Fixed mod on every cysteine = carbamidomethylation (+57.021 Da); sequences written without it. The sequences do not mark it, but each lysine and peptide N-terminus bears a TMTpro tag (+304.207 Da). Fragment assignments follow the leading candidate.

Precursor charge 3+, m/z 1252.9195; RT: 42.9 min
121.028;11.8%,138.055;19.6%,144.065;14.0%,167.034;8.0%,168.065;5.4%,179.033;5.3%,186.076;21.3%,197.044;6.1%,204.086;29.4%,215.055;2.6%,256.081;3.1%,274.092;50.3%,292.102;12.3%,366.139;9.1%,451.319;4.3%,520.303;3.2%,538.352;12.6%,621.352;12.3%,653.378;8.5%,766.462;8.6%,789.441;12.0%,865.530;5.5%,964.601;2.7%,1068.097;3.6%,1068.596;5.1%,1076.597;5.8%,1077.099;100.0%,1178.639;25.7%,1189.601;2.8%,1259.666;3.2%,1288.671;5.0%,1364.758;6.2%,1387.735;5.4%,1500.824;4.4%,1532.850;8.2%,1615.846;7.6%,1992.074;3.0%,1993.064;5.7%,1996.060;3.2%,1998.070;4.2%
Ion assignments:
| m/z | ion |
|---|---|
| 451.32 | y1+ +K |
| 538.35 | y2+ +S |
| 653.38 | y3+ +D |
| 766.46 | y4+ +L |
| 865.53 | y5+ +V |
| 964.60 | y6+ +V |
| 1364.76 | y10+ |
| 1532.85 | y12+ +PA |
| 520.30 | b2+ +SQ |
| 621.35 | b3+ +T |
| 789.44 | b5+ +PA |
| 1189.60 | b9+ |
| 1288.67 | b10+ +V |
| 1387.74 | b11+ +V |
| 1500.82 | b12+ +L |
| 1615.85 | b13+ +D |
| 138.06 | HexNAc fragment |
| 144.07 | HexNAc fragment |
| 168.07 | HexNAc-2H2O |
| 186.08 | HexNAc-H2O |
| 204.09 | HexNAc |
| 274.09 | NeuAc-H2O |
| 292.10 | NeuAc |
| 366.14 | HexHexNAc |
| 1077.10 | Y0++ |
| 1178.64 | Y1++ |
What it could be:
  SQTPAPSSEVVLDSK plus O-linked sugar of composition HexNAc2Hex2NeuAc3 (+1603.551 Da), site not determined (prob. 0.90)
Observed mass: 3755.737 Da

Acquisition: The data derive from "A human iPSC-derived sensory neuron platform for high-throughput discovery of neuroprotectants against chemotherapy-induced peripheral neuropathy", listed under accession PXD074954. This one is from Homo sapiens. Sample conditions: run type: fraction series; extract: Fe-NTA phosphopeptide enrichment; fraction: 7. The protein sample was treated with trypsin for digestion. Note that the data were acquired on Orbitrap Ascend with HCD fragmentation.